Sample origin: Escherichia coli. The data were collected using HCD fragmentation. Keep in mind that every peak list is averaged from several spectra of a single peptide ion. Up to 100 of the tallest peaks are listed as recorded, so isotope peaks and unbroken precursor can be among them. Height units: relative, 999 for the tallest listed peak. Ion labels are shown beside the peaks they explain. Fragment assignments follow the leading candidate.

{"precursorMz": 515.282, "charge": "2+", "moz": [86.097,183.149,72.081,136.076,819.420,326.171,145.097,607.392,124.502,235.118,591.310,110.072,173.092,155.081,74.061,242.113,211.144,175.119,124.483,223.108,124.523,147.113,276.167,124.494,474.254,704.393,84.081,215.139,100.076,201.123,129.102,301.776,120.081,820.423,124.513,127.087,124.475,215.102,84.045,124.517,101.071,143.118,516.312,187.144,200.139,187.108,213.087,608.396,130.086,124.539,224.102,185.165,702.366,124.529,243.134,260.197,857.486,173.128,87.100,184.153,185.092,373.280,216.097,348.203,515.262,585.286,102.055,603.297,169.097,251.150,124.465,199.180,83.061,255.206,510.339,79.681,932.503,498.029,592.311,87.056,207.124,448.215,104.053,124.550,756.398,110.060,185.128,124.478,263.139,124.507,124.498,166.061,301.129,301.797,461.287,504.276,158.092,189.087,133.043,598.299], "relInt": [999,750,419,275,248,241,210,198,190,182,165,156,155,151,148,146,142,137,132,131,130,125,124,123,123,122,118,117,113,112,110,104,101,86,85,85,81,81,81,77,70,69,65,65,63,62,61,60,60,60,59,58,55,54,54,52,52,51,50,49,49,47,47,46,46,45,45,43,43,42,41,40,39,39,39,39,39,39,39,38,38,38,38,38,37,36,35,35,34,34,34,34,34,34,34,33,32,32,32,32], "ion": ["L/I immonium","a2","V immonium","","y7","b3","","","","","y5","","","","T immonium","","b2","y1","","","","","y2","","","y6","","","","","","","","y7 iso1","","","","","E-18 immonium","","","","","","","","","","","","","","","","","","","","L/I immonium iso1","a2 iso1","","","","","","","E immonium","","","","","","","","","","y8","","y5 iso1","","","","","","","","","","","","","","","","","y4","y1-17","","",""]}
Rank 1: PIDLSVETR (almost certain, 99%)
Modified residues: none; Molecular formula: C44H76N12O16; Bond coverage: 7 of 8; Protein match: 5-methyltetrahydropteroyltriglutamate--homocysteine methyltransferase (metE, P25665); Position in protein: 329-337; Organism: Escherichia coli